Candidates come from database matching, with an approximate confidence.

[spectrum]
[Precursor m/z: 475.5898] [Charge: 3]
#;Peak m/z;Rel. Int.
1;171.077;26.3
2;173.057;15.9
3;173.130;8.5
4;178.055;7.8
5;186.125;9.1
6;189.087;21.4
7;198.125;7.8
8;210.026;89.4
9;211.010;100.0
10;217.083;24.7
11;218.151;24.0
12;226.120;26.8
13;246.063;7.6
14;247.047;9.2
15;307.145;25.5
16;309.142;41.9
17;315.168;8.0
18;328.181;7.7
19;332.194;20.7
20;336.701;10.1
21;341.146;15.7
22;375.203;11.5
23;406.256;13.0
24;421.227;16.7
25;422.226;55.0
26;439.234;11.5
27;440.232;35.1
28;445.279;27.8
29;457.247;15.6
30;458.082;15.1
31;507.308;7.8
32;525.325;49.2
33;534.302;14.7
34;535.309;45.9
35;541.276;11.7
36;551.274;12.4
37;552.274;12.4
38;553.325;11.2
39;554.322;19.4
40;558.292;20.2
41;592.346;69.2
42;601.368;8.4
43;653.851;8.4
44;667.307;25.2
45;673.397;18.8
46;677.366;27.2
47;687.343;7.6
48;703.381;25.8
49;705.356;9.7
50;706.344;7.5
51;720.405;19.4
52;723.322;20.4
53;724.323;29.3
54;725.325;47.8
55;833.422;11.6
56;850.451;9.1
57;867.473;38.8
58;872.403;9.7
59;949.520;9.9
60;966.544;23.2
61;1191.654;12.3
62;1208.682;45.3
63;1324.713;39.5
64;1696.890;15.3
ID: TDGK(+57.02)VFQFLNAK
Confidence: 0.65
Next best: (+57.02)-TDGKVFQFLNAK (confidence 0.05)
Labelled peaks, taking the likeliest candidate: 189.09 -> a_2, 217.08 -> b_2, 218.15 -> y_2, 315.17 -> y_3-NH3, 332.19 -> y_3, 375.20 -> int. VFQ, 445.28 -> y_4, 558.29 -> b_5, 592.35 -> y_5, 653.85 -> y_11-NH3 2+, 677.37 -> a_6, 687.34 -> b_6-H2O, 703.38 -> y_6-NH3, 705.36 -> b_6, 720.41 -> y_6, 833.42 -> b_7, 850.45 -> y_7-NH3, 867.47 -> y_7, 949.52 -> y_8-NH3, 966.54 -> y_8, 1191.65 -> y_10-NH3, 1208.68 -> y_10

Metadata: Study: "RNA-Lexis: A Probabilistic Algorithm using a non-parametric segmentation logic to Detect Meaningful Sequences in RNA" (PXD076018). This sample is of Homo sapiens origin. The protease used was trypsin. The instrument in this experiment was Orbitrap Exploris 480. Fragments with a clear isotope pattern were recalculated as singly charged ions.